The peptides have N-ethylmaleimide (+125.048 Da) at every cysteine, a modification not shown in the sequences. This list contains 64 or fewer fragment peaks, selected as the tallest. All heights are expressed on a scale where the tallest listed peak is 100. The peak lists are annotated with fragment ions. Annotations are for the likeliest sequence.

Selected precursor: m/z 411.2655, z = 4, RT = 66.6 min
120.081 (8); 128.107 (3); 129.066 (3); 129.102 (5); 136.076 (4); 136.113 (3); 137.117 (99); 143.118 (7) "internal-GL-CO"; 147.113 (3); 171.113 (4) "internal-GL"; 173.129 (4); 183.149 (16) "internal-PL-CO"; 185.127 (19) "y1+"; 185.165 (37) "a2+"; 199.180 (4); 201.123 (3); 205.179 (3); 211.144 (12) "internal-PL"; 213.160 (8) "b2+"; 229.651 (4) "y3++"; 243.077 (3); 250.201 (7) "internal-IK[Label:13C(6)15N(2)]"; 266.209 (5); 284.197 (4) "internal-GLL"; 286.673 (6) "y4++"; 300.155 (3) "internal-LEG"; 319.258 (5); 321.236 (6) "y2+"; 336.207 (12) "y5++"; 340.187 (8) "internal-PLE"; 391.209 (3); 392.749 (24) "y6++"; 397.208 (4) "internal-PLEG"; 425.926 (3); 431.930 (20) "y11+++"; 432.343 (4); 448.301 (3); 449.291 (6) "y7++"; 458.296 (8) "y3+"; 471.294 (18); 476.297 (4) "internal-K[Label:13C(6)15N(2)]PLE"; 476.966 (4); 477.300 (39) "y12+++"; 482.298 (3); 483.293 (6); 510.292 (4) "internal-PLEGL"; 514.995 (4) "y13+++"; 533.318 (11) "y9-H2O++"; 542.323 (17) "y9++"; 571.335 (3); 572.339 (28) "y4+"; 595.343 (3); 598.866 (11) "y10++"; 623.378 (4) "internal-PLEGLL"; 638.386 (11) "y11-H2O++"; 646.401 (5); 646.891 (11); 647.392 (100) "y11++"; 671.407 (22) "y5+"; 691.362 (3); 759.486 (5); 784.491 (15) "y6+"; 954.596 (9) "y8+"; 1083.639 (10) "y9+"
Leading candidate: VIK[Label:13C(6)15N(2)]PLEGLLVNHK[Label:13C(6)15N(2)]R[Label:13C(6)15N(4)]
Confidence in the match: confident
Close rivals: n/a
Mods: a heavy SILAC label on K3, a heavy SILAC label on K13 and a heavy SILAC label on R14 | Molecular formula: C56[13C]18H130N14[15N]8O18 | Calculated monoisotopic mass: 1641.0300 Da | Share of listed intensity explained: 69% | Cleavages seen: 13 of 13 | Measured neutral mass: 1641.033 Da

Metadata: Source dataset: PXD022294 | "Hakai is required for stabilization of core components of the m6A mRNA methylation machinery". Taxon: Drosophila melanogaster. The sample: strain: S2R+; material: cells; silac mix: Hakai knockdown (heavy) vs lacZ control knockdown (light), forward. Cleavage enzyme: trypsin. Measured on Q Exactive Plus (HCD).